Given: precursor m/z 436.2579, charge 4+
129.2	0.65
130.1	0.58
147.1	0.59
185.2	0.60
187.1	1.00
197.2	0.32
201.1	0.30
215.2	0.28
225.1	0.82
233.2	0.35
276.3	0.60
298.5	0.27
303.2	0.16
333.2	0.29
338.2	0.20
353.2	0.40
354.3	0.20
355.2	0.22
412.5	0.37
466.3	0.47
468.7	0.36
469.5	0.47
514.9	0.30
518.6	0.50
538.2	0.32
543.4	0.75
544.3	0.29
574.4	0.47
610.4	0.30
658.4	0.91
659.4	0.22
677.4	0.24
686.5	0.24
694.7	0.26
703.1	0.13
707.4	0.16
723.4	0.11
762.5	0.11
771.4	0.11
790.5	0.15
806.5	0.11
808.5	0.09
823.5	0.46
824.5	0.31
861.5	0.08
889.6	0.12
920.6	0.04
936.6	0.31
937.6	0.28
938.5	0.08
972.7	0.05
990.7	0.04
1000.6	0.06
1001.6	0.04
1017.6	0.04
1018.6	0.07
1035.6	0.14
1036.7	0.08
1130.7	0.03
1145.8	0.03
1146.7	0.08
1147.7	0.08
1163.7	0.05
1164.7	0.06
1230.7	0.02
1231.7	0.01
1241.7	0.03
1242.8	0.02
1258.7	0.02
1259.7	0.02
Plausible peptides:
1. LSHQLQVLYRPFLK | 99%
Modified residues: none; Formula: C83H132N22O19; Monoisotopic mass: 1741.0039 Da; Error: -0.8 ppm; Backbone bonds with an ion: 8 of 13; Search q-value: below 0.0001
Marked peaks:
mz,ion
129.2,y1-H2O
147.1,y1
201.1,b2
338.2,b3
412.5,y6^2
466.3,b4
468.7,y7^2
514.9,y12^3
518.6,y8^2
703.1,y11^2
707.4,b6
771.4,y12^2
823.5,y6
824.5,y6 isotope
936.6,y7
1018.6,y8-NH3
1035.6,y8
1036.7,y8 isotope
1146.7,y9-NH3
1163.7,y9
1259.7,y10-NH3

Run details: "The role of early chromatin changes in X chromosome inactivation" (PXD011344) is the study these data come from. The sample is from Mus musculus. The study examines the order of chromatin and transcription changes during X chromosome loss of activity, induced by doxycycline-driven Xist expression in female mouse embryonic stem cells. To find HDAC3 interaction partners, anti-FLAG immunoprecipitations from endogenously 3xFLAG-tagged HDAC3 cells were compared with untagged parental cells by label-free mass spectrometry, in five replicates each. Nuclear extracts, anti-FLAG M2 magnetic bead IP, on-bead trypsin/LysC digestion, C18 StageTip desalting; nano-LC on 50 cm C18 column, 100 min gradient, Orbitrap Fusion with HCD fragmentation and ion trap MS2; label-free quantification. Experimental condition: strain: TX1072 female embryonic stem cell line or derived clone; material: embryonic stem cell nuclear extract; extract: anti-FLAG immunoprecipitation, on-bead digest. enzyme=trypsin. MS2 spectra: HCD, acquired on Orbitrap Fusion. Low-resolution MS/MS; allow 0.5 m/z on fragment masses.